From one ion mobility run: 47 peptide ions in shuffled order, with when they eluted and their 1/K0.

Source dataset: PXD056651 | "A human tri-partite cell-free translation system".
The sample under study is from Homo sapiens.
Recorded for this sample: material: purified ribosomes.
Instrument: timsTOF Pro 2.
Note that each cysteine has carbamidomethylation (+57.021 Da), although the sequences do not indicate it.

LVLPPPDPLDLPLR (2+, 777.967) RT 104.3 min; 1/K0 = 1.046
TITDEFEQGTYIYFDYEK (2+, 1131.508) RT 94.6 min; 1/K0 = 1.211
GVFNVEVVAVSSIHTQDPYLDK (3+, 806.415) RT 90.7 min; 1/K0 = 1.014
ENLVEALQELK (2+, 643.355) RT 90.6 min; 1/K0 = 0.953
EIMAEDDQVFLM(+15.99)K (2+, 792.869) RT 68.6 min; 1/K0 = 1.037
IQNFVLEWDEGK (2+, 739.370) RT 83.1 min; 1/K0 = 0.998
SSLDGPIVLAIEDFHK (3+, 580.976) RT 98.6 min; 1/K0 = 0.885
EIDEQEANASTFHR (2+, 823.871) RT 29.2 min; 1/K0 = 1.006
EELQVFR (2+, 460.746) RT 49.4 min; 1/K0 = 0.802
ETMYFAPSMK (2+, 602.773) RT 60.6 min; 1/K0 = 0.899
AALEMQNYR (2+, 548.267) RT 36.2 min; 1/K0 = 0.875
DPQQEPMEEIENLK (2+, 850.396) RT 71.8 min; 1/K0 = 1.063
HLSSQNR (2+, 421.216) RT 1.3 min; 1/K0 = 0.748
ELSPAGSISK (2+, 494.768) RT 29.3 min; 1/K0 = 0.822
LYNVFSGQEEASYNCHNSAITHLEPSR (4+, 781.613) RT 65.9 min; 1/K0 = 0.997
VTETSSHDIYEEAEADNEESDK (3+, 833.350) RT 35.9 min; 1/K0 = 0.911
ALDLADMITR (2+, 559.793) RT 82.9 min; 1/K0 = 0.865
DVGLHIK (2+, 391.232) RT 32.0 min; 1/K0 = 0.756
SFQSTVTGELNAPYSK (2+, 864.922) RT 63.6 min; 1/K0 = 1.068
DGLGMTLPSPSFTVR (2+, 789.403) RT 93.3 min; 1/K0 = 1.037
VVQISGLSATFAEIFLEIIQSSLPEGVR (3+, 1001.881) RT 107.4 min; 1/K0 = 1.158
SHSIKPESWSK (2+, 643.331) RT 16.2 min; 1/K0 = 0.934
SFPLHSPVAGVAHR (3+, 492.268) RT 44.6 min; 1/K0 = 0.790
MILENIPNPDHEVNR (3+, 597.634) RT 61.4 min; 1/K0 = 0.845
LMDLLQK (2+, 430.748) RT 59.1 min; 1/K0 = 0.766
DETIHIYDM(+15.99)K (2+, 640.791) RT 38.4 min; 1/K0 = 0.934
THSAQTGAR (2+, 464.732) RT 0.1 min; 1/K0 = 0.767
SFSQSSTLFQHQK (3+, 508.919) RT 37.6 min; 1/K0 = 0.774
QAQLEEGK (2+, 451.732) RT 10.6 min; 1/K0 = 0.783
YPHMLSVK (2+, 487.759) RT 36.4 min; 1/K0 = 0.823
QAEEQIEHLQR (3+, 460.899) RT 24.3 min; 1/K0 = 0.775
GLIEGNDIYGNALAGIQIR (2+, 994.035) RT 95.7 min; 1/K0 = 1.153
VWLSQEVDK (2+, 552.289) RT 48.9 min; 1/K0 = 0.863
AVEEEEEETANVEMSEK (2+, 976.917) RT 38.6 min; 1/K0 = 1.097
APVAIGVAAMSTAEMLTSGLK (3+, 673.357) RT 104.8 min; 1/K0 = 0.944
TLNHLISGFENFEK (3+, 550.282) RT 74.3 min; 1/K0 = 0.810
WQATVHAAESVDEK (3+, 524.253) RT 34.4 min; 1/K0 = 0.798
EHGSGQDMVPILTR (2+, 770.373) RT 55.7 min; 1/K0 = 1.001
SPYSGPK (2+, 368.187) RT 11.6 min; 1/K0 = 0.719
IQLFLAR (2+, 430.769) RT 70.1 min; 1/K0 = 0.786
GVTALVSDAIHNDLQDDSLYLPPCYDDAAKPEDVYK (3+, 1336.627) RT 98.2 min; 1/K0 = 1.259
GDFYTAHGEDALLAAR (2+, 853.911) RT 59.7 min; 1/K0 = 1.096
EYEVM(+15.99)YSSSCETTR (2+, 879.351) RT 33.5 min; 1/K0 = 1.057
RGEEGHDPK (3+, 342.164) RT 0.4 min; 1/K0 = 0.670
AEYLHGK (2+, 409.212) RT 9.9 min; 1/K0 = 0.762
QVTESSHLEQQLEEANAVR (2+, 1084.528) RT 53.5 min; 1/K0 = 1.215
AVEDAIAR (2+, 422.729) RT 23.3 min; 1/K0 = 0.753